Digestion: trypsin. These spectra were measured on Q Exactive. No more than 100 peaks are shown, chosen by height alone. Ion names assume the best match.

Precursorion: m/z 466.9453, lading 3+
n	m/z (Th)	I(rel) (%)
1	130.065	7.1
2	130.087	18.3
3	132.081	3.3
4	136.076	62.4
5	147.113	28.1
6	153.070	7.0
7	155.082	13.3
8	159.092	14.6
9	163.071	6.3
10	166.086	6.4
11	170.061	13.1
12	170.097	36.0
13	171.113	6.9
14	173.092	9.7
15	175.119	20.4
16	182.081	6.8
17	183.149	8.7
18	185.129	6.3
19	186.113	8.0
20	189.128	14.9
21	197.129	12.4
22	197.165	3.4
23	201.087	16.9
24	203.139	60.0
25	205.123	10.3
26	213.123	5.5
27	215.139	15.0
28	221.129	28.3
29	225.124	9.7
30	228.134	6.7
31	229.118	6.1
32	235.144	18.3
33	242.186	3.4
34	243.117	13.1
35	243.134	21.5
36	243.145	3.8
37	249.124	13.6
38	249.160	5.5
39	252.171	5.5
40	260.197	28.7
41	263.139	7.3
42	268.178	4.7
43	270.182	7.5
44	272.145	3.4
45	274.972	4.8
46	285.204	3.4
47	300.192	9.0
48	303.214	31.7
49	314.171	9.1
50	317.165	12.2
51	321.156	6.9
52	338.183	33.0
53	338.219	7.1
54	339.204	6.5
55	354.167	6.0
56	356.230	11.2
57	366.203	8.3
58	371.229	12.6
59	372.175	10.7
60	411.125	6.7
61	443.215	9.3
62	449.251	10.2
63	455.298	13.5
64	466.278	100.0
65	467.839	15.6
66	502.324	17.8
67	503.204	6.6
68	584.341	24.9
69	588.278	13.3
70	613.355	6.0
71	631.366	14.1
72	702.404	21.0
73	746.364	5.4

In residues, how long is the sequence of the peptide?
12 residues.

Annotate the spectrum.
y2 260.197
y1 147.113
b5 584.341
y6 702.404
y1-NH3 130.087
y4 502.324
y5 631.366
b4 455.298
y3-H2O 371.229
b3 356.230
int ELE 372.175
int ELAE 443.215
int ELA 314.171
b3-H2O 338.219
b3-NH3 339.204
int ELE-H2O 354.167
y5-H2O 613.355
b2 243.145
y2-H2O 242.186

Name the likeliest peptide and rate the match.
KNLVELAELELK
Confidence: 99%
Lower-ranked matches: -

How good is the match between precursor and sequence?
With a calculated m/z of 466.9449, the error comes to +0.8 ppm.

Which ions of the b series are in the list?
b2, b3, b4 and b5.

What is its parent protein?
Sorting nexin (SNX6, A0A9L0TTN2), residues 400 to 411.

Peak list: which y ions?
y1, y2, y4, y5 and y6.